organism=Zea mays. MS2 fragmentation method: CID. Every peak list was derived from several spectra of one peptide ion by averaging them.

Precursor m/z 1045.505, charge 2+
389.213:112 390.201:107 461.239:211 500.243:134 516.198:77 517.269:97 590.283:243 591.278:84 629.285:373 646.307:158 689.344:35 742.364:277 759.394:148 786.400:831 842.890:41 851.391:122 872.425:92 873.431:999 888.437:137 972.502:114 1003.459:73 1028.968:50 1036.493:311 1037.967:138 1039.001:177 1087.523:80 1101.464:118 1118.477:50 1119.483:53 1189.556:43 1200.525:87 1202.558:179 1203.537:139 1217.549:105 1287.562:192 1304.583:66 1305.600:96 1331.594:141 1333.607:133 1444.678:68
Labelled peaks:
m/z 390.201: y3 +QSR
m/z 461.239: y4 +A
m/z 590.283: y5 +E
m/z 689.344: y6 +V
m/z 786.400: y7 +P
m/z 873.431: y8 +S
m/z 972.502: y9 +V
m/z 1087.523: y10 +D
m/z 1202.558: y11 +D
m/z 1331.594: y12 +E
m/z 1444.678: y13 +L
m/z 851.391: y15++ +QE
m/z 389.213: b3 +QFI
m/z 517.269: b4 +Q
m/z 646.307: b5 +E
m/z 759.394: b6 +L
m/z 888.437: b7 +E
m/z 1003.459: b8 +D
m/z 1118.477: b9 +D
m/z 1217.549: b10 +V
m/z 1304.583: b11 +S
m/z 842.890: y15-NH3++
m/z 500.243: b4-NH3
m/z 629.285: b5-NH3
m/z 742.364: b6-NH3
m/z 1101.464: b9-NH3
m/z 1200.525: b10-NH3
m/z 1287.562: b11-NH3
m/z 1189.556: a10
m/z 1036.493: parent-H2O++
m/z 591.278: y5 13C
m/z 1119.483: b9 13C
m/z 1305.600: b11 13C
Candidate sequences:
1. QFIQELEDDVSPVEAQSR [high]
Molecular formula: C89H140N24O34
Calculated monoisotopic mass: 2088.9964 Da
Share of listed intensity explained: 88%
Bond coverage: 13 of 17